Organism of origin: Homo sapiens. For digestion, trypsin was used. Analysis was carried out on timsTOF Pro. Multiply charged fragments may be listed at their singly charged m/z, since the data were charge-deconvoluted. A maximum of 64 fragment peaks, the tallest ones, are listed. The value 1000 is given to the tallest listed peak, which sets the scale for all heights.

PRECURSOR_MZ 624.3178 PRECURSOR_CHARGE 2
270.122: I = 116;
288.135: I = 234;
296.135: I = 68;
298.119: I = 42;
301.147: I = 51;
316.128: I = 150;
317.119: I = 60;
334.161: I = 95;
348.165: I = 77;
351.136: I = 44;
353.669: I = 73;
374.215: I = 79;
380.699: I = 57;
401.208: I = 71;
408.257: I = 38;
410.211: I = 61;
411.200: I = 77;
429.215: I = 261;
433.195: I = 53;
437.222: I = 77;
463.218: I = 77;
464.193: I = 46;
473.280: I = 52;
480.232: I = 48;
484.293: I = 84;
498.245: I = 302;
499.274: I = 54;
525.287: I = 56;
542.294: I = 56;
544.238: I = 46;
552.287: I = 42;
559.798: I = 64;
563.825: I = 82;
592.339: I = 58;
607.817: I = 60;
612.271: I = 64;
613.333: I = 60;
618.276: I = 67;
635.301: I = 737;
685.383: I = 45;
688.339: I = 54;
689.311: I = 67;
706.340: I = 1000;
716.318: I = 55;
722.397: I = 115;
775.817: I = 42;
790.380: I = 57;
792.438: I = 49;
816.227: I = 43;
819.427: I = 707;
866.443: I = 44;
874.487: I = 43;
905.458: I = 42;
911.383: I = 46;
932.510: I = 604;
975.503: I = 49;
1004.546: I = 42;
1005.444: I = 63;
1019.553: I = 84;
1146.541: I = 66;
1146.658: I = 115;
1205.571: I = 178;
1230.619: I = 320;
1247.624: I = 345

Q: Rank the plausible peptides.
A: EWLLAHEGHR
Certainty: 99%
Alternatives: n/a

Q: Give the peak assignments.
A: 288.135 a2, 298.119 b2-H2O, 316.128 b2, 353.669 y6++, 401.208 y7-H2O++, 410.211 y7++, 411.200 b3-H2O, 429.215 b3, 480.232 y4-H2O, 484.293 int WLLA, 498.245 y4, 542.294 b4, 559.798 y9++, 613.333 b5, 618.276 y5-NH3, 635.301 y5, 688.339 y6-H2O, 689.311 y6-NH3, 706.340 y6, 819.427 y7, 932.510 y8, 1247.624 precursor